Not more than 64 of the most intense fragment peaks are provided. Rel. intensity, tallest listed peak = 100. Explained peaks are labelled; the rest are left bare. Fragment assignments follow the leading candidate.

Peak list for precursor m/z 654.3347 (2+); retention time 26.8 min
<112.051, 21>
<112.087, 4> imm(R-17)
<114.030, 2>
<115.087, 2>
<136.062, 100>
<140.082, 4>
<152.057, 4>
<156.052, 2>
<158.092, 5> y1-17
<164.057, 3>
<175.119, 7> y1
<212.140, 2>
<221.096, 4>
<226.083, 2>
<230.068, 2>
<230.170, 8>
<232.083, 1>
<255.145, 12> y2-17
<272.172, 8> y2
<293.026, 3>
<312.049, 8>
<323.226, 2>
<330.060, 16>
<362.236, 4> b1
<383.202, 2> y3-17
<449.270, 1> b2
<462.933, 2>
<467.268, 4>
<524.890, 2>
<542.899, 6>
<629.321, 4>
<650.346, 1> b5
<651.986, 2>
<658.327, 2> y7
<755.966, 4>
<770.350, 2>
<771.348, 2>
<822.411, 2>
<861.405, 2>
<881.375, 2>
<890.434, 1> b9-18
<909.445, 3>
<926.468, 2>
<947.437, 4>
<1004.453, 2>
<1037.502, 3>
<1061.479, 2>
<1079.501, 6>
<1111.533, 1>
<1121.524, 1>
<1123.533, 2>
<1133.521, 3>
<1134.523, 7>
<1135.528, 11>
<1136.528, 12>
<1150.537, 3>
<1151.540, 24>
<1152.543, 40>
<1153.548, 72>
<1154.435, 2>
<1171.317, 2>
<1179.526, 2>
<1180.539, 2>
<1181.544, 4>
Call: [+304.2071]-GSGGSGGGSQPR
Posterior probability: 0.90
Molecular formula: C45[13C]7H87N17[15N]2O20
Explained intensity: 10%
Backbone bonds with an ion: 5 of 11
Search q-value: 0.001
Protein: Homeobox protein cut-like 1 (CUX1, P39880)
Precursor neutral mass: 1306.655 Da
Residues whose order the peaks leave open: G3-S5, G6-Q10

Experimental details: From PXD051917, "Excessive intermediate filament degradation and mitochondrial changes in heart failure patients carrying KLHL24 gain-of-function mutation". Taxon: Homo sapiens. Proteins were proteolysed with trypsin. The measurements used Orbitrap Exploris 480 as the mass spectrometer and HCD for fragmentation.